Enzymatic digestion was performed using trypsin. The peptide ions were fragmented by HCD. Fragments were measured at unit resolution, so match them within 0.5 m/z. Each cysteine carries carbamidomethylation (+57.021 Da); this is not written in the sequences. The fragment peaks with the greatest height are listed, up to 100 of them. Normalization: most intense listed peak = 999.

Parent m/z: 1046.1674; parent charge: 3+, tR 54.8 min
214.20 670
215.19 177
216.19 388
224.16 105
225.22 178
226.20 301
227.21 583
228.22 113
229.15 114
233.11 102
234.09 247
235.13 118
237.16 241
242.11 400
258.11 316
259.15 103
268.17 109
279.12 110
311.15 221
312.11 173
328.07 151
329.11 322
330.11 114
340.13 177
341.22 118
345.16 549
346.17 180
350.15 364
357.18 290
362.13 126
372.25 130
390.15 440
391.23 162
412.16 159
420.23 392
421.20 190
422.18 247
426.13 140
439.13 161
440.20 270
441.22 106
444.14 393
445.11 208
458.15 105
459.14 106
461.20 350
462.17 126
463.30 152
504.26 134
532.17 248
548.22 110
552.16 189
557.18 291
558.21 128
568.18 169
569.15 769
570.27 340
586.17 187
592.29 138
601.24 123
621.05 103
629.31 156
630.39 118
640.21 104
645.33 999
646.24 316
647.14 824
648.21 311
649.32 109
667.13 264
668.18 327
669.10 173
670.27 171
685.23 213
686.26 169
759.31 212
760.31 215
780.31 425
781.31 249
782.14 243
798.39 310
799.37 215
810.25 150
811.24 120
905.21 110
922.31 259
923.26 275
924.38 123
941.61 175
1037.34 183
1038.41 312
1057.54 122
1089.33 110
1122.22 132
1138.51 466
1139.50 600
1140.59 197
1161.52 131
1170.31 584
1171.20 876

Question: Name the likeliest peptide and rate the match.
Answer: QLSQEVIPEYAADYMFITDYNPKGESK (prob. 0.99)

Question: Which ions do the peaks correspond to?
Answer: 214.20 -> a2; 224.16 -> b2-H2O; 234.09 -> y2; 242.11 -> b2; 311.15 -> b3-H2O; 329.11 -> b3; 420.23 -> y4; 440.20 -> b4-NH3; 441.22 -> b4-NH3+i; 548.22 -> y5; 586.17 -> b5; 645.33 -> y6; 646.24 -> y6+i; 685.23 -> b6; 759.31 -> y7; 780.31 -> y20^3 or b7-H2O; 798.39 -> b7; 922.31 -> y8; 1037.34 -> y9; 1138.51 -> y10; 1170.31 -> y20^2

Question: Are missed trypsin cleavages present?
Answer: 1 missed: after K23.

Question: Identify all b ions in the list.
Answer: b2, b3, b5, b6 and b7.